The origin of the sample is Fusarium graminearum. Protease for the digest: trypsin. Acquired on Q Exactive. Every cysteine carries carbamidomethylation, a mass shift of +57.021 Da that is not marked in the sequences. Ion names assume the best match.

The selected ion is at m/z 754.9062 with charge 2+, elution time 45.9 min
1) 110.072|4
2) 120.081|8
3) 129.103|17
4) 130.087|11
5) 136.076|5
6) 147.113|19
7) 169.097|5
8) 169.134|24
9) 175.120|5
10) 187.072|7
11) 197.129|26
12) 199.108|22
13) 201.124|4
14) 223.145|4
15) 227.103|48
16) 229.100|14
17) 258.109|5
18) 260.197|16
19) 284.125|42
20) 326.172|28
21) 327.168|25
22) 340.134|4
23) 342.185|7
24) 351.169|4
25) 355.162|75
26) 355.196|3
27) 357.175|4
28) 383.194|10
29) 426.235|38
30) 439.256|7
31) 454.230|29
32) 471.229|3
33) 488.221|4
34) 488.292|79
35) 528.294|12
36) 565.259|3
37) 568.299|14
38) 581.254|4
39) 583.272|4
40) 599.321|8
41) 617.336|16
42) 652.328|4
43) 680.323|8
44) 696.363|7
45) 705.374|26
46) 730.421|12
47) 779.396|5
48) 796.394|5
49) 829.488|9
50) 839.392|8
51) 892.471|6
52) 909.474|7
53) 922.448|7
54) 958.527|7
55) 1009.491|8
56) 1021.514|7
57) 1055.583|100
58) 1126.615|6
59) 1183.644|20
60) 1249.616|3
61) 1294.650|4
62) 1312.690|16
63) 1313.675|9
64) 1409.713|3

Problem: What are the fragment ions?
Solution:
y1 147.113
y2 260.197
y4 488.292
y5 617.336
y6 730.421
y7 829.488
y8 958.527
y9 1055.583
y9++ 528.294
y10 1126.615
y11 1183.644
y12 1312.690
y13++ 705.374
b2 197.129
b3 326.172
b4 383.194
b5 454.230
b7 680.323
b8 779.396
b9 892.471
b10 1021.514
b12 1249.616
y1-H2O 129.103
y1-NH3 130.087
y5-H2O 599.321
y13-H2O++ 696.363
a2 169.134
a4 355.196
a5 426.235
a7 652.328
int AP 169.097
int EG 187.072
int PE-CO 199.108
int PE 227.103
int PM 229.100
int EGA 258.109
int PEG 284.125
int PMI 342.185
int PEGA 355.162
int PEVI 439.256
int IEPM 471.229
int PEVIE 568.299
int PEGAPE 581.254

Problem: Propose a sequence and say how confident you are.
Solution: VPEGAPEVIEPMIK 99%